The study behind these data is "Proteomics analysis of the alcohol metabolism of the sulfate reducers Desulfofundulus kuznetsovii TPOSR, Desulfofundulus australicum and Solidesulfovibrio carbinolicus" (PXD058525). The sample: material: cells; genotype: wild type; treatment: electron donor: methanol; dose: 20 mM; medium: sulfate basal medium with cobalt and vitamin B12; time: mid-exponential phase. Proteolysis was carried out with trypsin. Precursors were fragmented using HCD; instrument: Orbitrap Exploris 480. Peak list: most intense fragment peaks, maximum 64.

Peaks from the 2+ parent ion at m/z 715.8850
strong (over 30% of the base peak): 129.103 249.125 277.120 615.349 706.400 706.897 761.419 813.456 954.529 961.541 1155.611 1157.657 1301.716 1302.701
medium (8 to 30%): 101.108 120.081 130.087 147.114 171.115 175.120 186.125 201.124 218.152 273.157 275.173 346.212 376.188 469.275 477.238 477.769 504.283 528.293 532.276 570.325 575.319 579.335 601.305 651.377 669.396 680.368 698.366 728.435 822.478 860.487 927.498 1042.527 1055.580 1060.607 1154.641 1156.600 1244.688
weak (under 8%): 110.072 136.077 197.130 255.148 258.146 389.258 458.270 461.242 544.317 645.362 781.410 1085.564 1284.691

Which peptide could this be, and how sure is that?
FEVTPELPKDQK (very high)

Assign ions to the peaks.
y8 (954.53) | y1-H2O (129.10) | b2 (277.12) | y5 (615.35) | a2 (249.13) | y9 (1055.58) | imm F (120.08) | y8^2 (477.77) | b3 (376.19) | y1 (147.11) | b10 (1156.60) | b4 (477.24) | y10 (1154.64) | y6 (728.44) | imm K (101.11) | y9^2 (528.29) | y1-NH3 (130.09) | y2 (275.17) | int. PELPKD (680.37) | y2-NH3 (258.15)
Probably co-isolated: KGSPVTVSVTLGER (2+), giving y1 (175.12) | b2 (186.13) | b3 (273.16) | b6 (570.33) | y5 (575.32) | b7 (669.40) | y7 (761.42) | y8 (860.49) | y9 (961.54) | y10 (1060.61) | y11 (1157.66) | y12 (1244.69) | y13 (1301.72)